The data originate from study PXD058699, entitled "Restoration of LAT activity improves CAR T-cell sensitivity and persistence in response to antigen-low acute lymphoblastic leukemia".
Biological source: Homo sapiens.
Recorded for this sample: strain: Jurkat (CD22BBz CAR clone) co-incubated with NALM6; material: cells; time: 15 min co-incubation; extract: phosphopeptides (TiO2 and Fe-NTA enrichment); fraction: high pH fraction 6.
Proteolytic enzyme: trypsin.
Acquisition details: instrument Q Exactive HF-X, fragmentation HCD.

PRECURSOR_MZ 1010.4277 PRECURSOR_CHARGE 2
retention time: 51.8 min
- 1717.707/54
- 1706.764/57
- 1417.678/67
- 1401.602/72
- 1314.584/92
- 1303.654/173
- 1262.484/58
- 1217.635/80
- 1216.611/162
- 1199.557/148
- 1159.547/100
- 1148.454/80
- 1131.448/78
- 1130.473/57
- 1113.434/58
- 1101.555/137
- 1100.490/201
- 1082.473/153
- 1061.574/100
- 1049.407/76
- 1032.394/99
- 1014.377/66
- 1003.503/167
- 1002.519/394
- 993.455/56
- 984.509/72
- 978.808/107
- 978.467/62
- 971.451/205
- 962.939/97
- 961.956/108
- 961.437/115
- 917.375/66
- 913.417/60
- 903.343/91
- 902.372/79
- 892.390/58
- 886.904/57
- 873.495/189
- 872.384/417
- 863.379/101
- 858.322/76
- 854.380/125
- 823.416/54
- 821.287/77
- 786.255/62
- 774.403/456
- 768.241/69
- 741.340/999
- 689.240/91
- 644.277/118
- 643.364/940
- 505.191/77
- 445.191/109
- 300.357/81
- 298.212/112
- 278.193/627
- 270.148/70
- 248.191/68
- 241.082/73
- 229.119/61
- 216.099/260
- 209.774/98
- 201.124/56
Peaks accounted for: y2 (278.193) | y3 (445.191) | y5 (644.277) | y6 (741.340) | y7 (872.384) | y8 (971.451) | y9 (1100.490) | y10 (1199.557) | y11 (1314.584) | y12 (1401.602) | y15 (1717.707) | b2 (216.099) | b5 (505.191) | b8 (821.287) | b10 (1049.407) | b11 (1148.454) | y6-H3PO4 (643.364) | y7-H3PO4 (774.403) | y7-H2O (854.380) | y9-H3PO4 (1002.519) | y9-H2O (1082.473) | y11-H3PO4 (1216.611) | y12-H3PO4 (1303.654) | y13-H3PO4 (1417.678) | y16-H3PO4 (1706.764) | b7-NH3 (689.240) | b9-NH3 (903.343) | b10-NH3 (1032.394) | b11-H2O (1130.473) | b11-NH3 (1131.448) | b12-NH3 (1262.484) | precursor-H3PO4 2+ (961.437) | int. VE-CO (201.124) | int. VE (229.119)
Matches: {"NTSSDNSDVEVMPAQS[+79.9663]PR[+6.0201]": "99%"}
Molecular formula: C70[13C]6H125N24O36PS; Monoisotopic mass: 2018.8348 Da; Precursor mass error: +3.0 ppm; Share of listed intensity explained: 73%; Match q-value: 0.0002; Protein: Chromodomain-helicase-DNA-binding protein 8 (CHD8, Q9HCK8); Taxon: Homo sapiens